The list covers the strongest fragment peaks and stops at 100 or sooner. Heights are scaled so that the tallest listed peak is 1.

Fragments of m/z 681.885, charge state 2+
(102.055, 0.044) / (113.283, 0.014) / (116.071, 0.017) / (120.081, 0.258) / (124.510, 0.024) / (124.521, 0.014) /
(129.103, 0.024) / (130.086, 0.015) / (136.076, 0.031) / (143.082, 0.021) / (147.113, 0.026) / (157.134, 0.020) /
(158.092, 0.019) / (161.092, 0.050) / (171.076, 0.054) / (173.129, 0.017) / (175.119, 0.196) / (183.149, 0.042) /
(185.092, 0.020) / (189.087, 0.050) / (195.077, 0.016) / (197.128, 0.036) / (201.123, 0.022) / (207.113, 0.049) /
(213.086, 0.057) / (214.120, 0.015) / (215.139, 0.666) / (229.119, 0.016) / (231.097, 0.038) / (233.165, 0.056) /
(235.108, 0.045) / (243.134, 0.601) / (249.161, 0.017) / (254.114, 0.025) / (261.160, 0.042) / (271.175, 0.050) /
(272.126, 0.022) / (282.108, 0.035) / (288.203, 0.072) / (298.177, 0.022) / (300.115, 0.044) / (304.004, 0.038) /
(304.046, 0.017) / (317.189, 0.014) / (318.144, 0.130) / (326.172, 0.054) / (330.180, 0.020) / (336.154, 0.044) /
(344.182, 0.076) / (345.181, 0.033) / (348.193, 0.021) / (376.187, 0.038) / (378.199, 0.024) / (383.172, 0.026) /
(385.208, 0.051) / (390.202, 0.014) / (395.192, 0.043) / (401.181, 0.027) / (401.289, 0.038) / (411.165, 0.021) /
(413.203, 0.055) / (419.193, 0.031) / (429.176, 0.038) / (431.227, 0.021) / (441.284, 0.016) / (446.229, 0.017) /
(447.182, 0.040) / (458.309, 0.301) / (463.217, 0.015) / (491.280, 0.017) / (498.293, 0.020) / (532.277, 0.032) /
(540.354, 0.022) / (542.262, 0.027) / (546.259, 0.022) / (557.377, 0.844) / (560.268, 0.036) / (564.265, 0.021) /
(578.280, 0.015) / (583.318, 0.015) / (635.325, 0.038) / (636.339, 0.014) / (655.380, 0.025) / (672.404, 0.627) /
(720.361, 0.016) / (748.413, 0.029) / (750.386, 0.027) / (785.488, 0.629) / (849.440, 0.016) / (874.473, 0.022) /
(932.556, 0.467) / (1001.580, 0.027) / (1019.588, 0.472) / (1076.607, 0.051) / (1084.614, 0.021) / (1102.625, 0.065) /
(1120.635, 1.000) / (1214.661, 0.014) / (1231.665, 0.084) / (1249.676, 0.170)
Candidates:
* IETSFLDVGIIR, very high
Chemical formula: C62H103N15O19; Explained intensity: 86%; Protein match: Phosphatidylserine decarboxylase (HCBAA847_0360, A0AAI8MHK3); Taxon: Helicobacter cinaedi; Measured neutral mass: 1361.755 Da
Matched peaks:
ion	m/z
imm E	102.055
imm F	120.081
y1-NH3	158.092
internal TS-CO	161.092
internal TS-H2O	171.076
y1	175.119
internal TS	189.087
internal LD-CO	201.123
internal SF-CO	207.113
internal ET-H2O	213.086
a2	215.139
internal LD	229.119
internal ET	231.097
internal FL-CO	233.165
internal SF	235.108
b2	243.134
internal FL	261.160
y2-NH3	271.175
internal DVG	272.126
y2	288.203
internal TSF-H2O	318.144
b3-H2O	326.172
internal SFL-H2O	330.180
internal TSF	336.154
b3	344.182
internal SFL	348.193
internal FLD	376.187
internal LDVG	385.208
y3	401.289
b4-H2O	413.203
y4-NH3	441.284
y4	458.309
internal SFLD	463.217
y5-NH3	540.354
y5	557.377
b5-H2O	560.268
b5	578.280
y6-NH3	655.380
y6	672.404
y7	785.488
y8	932.556
y9-H2O	1001.580
y9	1019.588
y10-H2O	1102.625
y10	1120.635
y11-H2O	1231.665
y11	1249.676

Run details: Species: Helicobacter cinaedi CCUG 18818 = ATCC BAA-847. Conditions of this sample: strain: ATCC BAA-847. Digested with trypsin. These spectra were measured on Q Exactive HF.